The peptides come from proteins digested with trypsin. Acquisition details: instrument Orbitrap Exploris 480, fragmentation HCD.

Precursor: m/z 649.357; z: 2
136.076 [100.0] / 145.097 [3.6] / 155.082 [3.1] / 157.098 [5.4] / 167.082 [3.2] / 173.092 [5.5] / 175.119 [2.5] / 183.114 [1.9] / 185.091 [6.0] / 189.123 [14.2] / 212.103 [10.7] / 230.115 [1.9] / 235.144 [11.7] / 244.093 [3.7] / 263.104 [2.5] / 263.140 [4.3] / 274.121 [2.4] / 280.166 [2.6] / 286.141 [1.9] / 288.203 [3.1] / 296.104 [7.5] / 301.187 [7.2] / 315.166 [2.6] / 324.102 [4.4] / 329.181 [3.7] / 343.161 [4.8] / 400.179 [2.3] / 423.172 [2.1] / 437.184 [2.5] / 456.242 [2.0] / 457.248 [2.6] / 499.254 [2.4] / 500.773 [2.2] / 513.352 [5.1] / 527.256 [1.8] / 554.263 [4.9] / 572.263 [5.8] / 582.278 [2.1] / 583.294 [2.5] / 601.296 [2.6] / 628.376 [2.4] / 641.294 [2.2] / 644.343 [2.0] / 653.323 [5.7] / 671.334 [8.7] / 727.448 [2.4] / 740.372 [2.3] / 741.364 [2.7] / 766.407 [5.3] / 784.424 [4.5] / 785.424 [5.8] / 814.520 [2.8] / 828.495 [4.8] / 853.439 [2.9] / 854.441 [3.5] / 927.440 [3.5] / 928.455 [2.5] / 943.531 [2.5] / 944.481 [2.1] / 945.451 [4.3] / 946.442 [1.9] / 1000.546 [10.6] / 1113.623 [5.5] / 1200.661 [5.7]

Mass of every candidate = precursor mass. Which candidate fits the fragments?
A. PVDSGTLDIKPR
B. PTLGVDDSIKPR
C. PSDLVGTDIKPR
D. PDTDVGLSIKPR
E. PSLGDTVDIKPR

It is E, PSLGDTVDIKPR. How many b and y ions match? 4 for A, 3 for B, 6 for C, 3 for D and 11 for E.

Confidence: high
Peak labels: 175.119: y1; 513.352: y4; 628.376: y5; 727.448: y6; 828.495: y7; 943.531: y8; 1000.546: y9; 500.773: y9++; 1113.623: y10; 1200.661: y11; 185.091: b2; 167.082: b2-H2O; 280.166: b3-H2O; 157.098: a2